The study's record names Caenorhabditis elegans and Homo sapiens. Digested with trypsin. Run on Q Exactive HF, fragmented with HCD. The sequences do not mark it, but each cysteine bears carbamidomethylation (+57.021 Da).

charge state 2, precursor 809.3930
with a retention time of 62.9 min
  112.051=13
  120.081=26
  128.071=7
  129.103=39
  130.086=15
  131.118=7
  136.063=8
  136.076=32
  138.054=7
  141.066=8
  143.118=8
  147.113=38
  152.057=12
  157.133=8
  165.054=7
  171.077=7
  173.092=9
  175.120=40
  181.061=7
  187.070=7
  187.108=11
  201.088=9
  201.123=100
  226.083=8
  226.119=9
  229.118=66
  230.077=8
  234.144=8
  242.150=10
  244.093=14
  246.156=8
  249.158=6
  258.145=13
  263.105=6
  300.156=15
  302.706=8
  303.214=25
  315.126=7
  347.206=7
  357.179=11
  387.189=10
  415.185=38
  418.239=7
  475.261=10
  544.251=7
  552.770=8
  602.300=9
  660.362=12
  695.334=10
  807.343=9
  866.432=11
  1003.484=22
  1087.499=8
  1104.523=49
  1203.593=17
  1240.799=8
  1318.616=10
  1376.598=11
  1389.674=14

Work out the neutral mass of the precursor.
Result 1616.771 Da; calc: (m/z − 1.00728) × 2.

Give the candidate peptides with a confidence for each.
DIADVTNNDEIDRK
Estimated probability: 99%

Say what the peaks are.
129.10 → y1-H2O
130.09 → y1-NH3
147.11 → y1
187.07 → int. AD
201.12 → a2
229.12 → b2
230.08 → int. ND
300.16 → b3
303.21 → y2
387.19 → a4
415.19 → b4
418.24 → y3
544.25 → y9-NH3^2+
552.77 → y9^2+
602.30 → y10^2+
660.36 → y5
695.33 → y12^2+
1003.48 → y8
1087.50 → y9-NH3
1104.52 → y9
1203.59 → y10
1318.62 → y11
1389.67 → y12